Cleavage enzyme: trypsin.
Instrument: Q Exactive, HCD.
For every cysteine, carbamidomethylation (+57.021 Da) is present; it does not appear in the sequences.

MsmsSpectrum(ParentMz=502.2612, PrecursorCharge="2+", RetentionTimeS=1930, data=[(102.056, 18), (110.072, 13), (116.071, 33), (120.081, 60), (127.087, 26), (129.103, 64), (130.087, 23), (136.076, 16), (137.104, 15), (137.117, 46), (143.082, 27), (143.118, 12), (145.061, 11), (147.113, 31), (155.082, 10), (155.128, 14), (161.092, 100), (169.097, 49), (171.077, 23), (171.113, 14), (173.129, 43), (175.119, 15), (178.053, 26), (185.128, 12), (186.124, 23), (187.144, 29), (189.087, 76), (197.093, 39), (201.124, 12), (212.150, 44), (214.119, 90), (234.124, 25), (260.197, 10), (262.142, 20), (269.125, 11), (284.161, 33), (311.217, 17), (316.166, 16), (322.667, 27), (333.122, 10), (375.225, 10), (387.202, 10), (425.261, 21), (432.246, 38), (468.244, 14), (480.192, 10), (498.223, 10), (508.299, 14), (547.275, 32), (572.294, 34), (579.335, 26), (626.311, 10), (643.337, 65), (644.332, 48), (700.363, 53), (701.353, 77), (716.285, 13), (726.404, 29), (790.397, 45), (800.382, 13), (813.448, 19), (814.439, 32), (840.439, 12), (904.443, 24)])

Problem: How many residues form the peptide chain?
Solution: It contains 9 residues.

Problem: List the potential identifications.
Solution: VNFAM(ox)NVGK(+8) (0.99)

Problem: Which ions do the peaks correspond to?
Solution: 120.081 -> F immonium, 137.117 -> y1-H2O, 155.128 -> y1, 186.124 -> a2, 197.093 -> b2-NH3, 212.150 -> y2, 214.119 -> b2, 311.217 -> y3, 333.122 -> int. AM(ox)N, 425.261 -> y4, 480.192 -> int. NFAM(ox), 508.299 -> y5-CH4SO, 572.294 -> y5, 579.335 -> y6-CH4SO, 626.311 -> y6-NH3, 643.337 -> y6, 726.404 -> y7-CH4SO, 790.397 -> y7, 904.443 -> y8

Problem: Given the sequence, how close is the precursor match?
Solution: The calculated m/z comes out at 502.2597, for an error of +3.0 ppm.

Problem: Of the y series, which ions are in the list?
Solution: y1, y2, y3, y4, y5, y6, y7 and y8.